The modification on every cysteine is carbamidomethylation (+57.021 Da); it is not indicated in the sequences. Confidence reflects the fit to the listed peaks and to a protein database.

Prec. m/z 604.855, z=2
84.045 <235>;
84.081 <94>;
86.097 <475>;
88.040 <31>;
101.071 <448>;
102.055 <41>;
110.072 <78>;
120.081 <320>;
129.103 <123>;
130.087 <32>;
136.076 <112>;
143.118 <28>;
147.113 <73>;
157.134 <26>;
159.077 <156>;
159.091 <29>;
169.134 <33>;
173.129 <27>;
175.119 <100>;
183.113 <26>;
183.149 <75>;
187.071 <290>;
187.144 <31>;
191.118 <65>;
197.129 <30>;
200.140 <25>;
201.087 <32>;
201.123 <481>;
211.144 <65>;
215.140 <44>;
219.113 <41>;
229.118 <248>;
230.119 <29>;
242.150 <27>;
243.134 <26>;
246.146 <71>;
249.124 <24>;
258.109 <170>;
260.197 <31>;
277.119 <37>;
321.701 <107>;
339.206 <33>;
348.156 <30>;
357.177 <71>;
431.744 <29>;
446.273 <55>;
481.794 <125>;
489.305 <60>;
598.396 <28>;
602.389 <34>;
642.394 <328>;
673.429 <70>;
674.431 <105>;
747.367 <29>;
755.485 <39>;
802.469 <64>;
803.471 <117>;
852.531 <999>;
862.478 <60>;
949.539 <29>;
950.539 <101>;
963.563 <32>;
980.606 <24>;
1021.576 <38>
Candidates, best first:
1) DLQPLPVSALR [almost certain, 99%]
Mods: none | Formula: C54H93N15O16 | Intensity explained: 60% | Backbone bonds with an ion: 6 of 10 | From protein: U5 small nuclear ribonucleoprotein 200 kDa helicase (SNRNP200, O75643) | Location: 1303-1313 | Organism: Homo sapiens | Termini: one end was not made by the enzyme
Peak assignments: 175.119 = y1, 446.273 = y4, 642.394 = y6, 321.701 = y6^2, 755.485 = y7, 852.531 = y8, 229.118 = b2, 357.177 = b3, 963.563 = y9-NH3, 481.794 = y9-H2O^2, 88.040 = a1, 201.123 = a2, 159.077 = int(SA), 169.134 = int(PV-CO), 183.149 = int(PL-CO), 197.129 = int(PV), 211.144 = int(PL), 242.150 = int(LQ), 339.206 = int(LQP), 84.045 = imm. Q-NH3, 86.097 = imm. L/I, 101.071 = imm. Q

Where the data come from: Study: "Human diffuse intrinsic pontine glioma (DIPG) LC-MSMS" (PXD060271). Sample from Homo sapiens. Experimental condition: material: cells; extract: anti-Flag immunoprecipitation. Digestion: trypsin. Acquisition: HCD on Q Exactive HF.